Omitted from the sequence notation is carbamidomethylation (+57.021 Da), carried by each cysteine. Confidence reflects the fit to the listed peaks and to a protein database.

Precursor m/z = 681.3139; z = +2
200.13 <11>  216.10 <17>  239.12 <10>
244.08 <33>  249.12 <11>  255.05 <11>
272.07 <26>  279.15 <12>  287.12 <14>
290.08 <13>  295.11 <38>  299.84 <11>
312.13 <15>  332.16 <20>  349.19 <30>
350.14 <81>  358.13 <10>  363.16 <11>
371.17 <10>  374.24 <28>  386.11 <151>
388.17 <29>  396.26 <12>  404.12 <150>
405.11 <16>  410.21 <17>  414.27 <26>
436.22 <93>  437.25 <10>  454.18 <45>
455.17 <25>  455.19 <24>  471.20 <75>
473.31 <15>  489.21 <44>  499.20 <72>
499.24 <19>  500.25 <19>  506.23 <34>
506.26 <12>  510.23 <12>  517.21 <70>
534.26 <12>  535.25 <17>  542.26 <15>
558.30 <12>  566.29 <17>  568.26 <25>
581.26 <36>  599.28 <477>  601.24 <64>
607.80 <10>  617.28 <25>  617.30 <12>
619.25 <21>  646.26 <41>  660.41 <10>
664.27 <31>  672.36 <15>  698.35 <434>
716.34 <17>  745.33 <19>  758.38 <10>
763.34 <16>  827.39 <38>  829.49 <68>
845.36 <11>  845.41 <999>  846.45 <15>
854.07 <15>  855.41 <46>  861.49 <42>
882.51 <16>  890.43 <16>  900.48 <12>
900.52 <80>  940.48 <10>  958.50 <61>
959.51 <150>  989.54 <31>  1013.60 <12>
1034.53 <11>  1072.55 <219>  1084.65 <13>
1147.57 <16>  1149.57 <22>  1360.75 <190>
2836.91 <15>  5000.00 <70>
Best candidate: ECNLFVYSSSR, probability 0.65; else ECNIFVYSSSR, probability 0.35
Leucine and isoleucine cannot be told apart here.
Observed mass: 1360.613 Da
Assigned peaks for the first candidate: 272.07 b2-18 | 290.08 b2 | 349.19 y3 | 386.11 b3-18 | 388.17 internal CNL | 404.12 b3 | 410.21 internal FVY | 436.22 y4 | 489.21 a4 | 499.20 b4-18 | 517.21 b4 | 581.26 y5-18 | 599.28 y5 | 646.26 b5-18 | 664.27 b5 | 698.35 y6 | 745.33 b6-18 | 763.34 b6 | 845.41 y7 | 940.48 y8-18 | 958.50 y8 | 1072.55 y9

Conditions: This one is from Adineta vaga. Conditions of this sample: material: whole animal soluble protein extract. The sample was digested using trypsin. Note that the instrument was timsTOF Pro.